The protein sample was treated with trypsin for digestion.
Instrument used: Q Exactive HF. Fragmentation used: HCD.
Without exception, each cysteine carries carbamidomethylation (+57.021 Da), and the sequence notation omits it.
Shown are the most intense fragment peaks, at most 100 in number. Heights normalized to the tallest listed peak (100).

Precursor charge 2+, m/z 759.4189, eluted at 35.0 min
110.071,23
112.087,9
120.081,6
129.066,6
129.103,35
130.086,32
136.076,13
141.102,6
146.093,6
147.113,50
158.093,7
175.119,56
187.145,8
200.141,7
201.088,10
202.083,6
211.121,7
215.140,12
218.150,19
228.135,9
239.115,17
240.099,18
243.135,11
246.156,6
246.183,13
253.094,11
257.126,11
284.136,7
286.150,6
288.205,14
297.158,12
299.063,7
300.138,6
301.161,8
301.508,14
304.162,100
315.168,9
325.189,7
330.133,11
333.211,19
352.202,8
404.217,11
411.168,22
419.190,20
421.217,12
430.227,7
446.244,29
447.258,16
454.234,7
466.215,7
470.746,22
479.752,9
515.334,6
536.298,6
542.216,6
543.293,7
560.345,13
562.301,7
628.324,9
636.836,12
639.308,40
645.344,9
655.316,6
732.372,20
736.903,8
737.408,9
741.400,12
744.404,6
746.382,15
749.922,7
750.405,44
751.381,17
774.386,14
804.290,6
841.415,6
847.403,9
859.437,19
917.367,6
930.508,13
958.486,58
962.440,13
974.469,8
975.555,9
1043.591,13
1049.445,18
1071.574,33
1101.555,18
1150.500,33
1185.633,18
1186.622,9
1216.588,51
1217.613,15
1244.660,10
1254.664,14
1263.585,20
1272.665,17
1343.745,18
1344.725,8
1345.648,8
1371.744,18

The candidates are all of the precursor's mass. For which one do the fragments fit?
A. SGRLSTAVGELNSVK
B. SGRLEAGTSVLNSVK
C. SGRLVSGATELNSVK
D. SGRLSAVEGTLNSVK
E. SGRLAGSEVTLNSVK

B
b and y ion matches: 14 for A, 17 for B, 14 for C, 14 for D and 15 for E.

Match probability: 99%
Fragment ions: 112.087 = imm R-NH3, 129.103 = y1-H2O+, 130.086 = y1-NH3+, 147.113 = y1+, 246.183 = y2+, 284.136 = b3-NH3+, 297.158 = LNS-H2O internal, 301.161 = b3+, 315.168 = LNS internal, 333.211 = y3+, 421.217 = b9-H2O++, 430.227 = y4-NH3+, 447.258 = y4+, 470.746 = b10-H2O++, 479.752 = b10++, 536.298 = b11++, 543.293 = b5+, 560.345 = y5+, 628.324 = b13-NH3++, 636.836 = b13++, 750.405 = prec-H2O++, 841.415 = b9-H2O+, 859.437 = b9+, 930.508 = a10+, 958.486 = b10+, 975.555 = y10+, 1043.591 = a11+, 1071.574 = b11+, 1185.633 = b12+, 1254.664 = b13-H2O+, 1272.665 = b13+, 1343.745 = a14+, 1371.744 = b14+